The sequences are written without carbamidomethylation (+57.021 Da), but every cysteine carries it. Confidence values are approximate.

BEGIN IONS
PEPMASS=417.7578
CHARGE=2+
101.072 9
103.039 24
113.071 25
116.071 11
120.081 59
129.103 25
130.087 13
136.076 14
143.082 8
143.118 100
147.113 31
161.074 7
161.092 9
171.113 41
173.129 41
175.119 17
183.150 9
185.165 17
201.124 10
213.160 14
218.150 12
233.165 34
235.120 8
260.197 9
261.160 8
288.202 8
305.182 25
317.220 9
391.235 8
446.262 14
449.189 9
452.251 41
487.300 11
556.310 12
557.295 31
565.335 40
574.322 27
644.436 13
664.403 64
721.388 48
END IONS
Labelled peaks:
ion	m/z
y1	147.113
y2	218.150
y3	305.182
y4	452.251
y5	565.335
y6	664.403
b2	171.113
y1-H2O	129.103
y1-NH3	130.087
y2-NH3	201.124
a2	143.118
internal VL-CO	185.165
internal VL	213.160
internal LF-CO	233.165
internal LF	261.160
imm F	120.081
First choice: AVVLFSAK [99%]
Modifications: none; Formula: C40H67N9O10; Theoretical neutral mass: 833.5011 Da; Mass error: -0.1 ppm; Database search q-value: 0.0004; Precursor neutral mass: 833.501 Da; Order taken from the database: A1-V2

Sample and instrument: The sample was sourced from Trypanosoma brucei. Enzymatic digestion was performed using trypsin. Source instrument: Q Exactive. These are deconvoluted peaks, so an ion of higher charge, the precursor included, can appear at its 1+ m/z.